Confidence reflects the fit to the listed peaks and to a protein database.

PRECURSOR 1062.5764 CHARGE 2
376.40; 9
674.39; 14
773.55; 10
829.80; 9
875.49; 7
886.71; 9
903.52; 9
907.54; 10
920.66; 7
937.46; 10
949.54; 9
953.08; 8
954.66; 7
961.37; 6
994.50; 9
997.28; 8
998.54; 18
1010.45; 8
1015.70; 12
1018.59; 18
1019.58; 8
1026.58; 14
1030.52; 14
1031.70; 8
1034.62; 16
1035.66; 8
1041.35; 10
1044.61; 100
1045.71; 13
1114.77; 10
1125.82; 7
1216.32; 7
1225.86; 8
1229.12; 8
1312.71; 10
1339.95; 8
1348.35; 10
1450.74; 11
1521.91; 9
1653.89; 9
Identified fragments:
376.40,y1 +K[+229.1629]
674.39,y4 +ANL
773.55,y5 +V
886.71,y6 +L
1015.70,y7 +E
1114.77,y8 +V
1653.89,y12
1010.45,b9
1450.74,b13
1521.91,b14 +A
998.54,y7-NH3
Peptide: NLATAYDNFVELVANLK[+229.1629], probability 99%
PTMs: a TMT 6/10/11-plex tag on K17; Theoretical neutral mass: 2123.1466 Da; Precursor mass error: -3.9 ppm; Bonds covered: 8 of 16; Protein match: Programmed cell death 6-interacting protein (Pdcd6ip, Q9WU78); Position in protein: 655-671; Species: Mus musculus; Observed mass: 2123.138 Da; Stretches of unproven order: N1-A5, Y6-F9, N15-L16

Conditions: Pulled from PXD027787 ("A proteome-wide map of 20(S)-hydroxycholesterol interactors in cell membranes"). The sample is from Mus musculus. Recorded for this sample: strain: NIH3T3; material: cell lysate; extract: biotinylated 20(S)-hydroxycholesterol probe pulldown; method: TMT6plex labelling, real-time search. Proteolysis was carried out with trypsin. The technique used to fragment the peptides was CID. Fragment m/z values are accurate only to about 0.5.